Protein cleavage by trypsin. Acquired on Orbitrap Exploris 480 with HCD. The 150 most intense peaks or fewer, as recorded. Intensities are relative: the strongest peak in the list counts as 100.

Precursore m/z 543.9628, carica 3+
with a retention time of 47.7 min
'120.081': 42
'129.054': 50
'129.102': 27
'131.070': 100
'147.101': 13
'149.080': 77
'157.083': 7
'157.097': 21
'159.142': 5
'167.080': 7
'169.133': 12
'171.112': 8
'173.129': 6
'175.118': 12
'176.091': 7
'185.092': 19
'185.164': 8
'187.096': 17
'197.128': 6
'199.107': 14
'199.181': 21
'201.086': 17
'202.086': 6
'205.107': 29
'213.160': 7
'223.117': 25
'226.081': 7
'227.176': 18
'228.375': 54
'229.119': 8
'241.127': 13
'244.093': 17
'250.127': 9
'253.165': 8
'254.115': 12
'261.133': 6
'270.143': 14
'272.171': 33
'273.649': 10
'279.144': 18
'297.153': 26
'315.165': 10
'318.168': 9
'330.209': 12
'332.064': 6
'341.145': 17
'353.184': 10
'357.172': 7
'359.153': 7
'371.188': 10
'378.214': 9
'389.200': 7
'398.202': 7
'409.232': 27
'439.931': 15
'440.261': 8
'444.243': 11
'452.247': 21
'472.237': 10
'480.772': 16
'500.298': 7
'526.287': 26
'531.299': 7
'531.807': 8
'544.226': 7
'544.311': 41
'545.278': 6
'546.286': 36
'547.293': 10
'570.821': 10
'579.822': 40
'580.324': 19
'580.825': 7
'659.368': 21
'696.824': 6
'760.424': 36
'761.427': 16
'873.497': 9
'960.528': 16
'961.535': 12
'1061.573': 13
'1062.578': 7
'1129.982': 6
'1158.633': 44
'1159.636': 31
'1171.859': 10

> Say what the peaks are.
y1 +R: 175.12
y2 +P: 272.17
y3 +H: 409.23
y4 +H: 546.29
y4++: 273.65
y5 +I: 659.37
y6 +T: 760.42
y7 +L: 873.50
y8 +S: 960.53
y8++: 480.77
y9 +T: 1061.57
y9++: 531.30
y10 +P: 1158.63
y10++: 579.82
b2 +PS: 185.09
b4 +SS: 359.15
b5 +L: 472.24
y10-H2O++: 570.82
b2-H2O: 167.08
b3-H2O: 254.12
b4-H2O: 341.15
a2: 157.10
a5: 444.24
y4 isotope: 547.29
y10++ isotope: 580.32
y10++ 2nd isotope: 580.83
y6 isotope: 761.43
y8 isotope: 961.54
y9 isotope: 1062.58
y10 isotope: 1159.64

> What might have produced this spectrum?
  PSSSLPTSLTIHHPR: confident

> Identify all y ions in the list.
y1, y2, y3, y4, y5, y6, y7, y8, y9 and y10.

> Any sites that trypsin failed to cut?
Count: 0.